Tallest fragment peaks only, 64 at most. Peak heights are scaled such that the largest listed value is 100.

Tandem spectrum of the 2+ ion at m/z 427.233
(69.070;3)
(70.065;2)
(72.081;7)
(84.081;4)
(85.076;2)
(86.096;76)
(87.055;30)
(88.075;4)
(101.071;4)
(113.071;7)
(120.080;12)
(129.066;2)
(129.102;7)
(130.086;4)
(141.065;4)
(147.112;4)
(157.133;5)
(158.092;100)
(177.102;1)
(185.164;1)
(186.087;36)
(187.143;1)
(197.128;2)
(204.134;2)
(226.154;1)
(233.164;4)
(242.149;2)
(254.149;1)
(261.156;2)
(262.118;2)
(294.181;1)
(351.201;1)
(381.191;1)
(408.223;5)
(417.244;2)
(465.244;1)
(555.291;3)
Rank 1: [Carbamidomethyl]-GAIFGGFK
How sure: more likely than not, 70%
Lower-ranked matches: another sequence or form (less likely, 30%)
What each peak is:
147.112 → y1
294.181 → y2
351.201 → y3
408.223 → y4
555.291 → y5
186.087 → b2
129.102 → y1-H2O
130.086 → y1-NH3
87.055 → a1
158.092 → a2
262.118 → internal-FGG
84.081 → imm K-NH3
86.096 → imm L/I
120.080 → imm F

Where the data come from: enzyme=trypsin. Peptide fragmentation: HCD.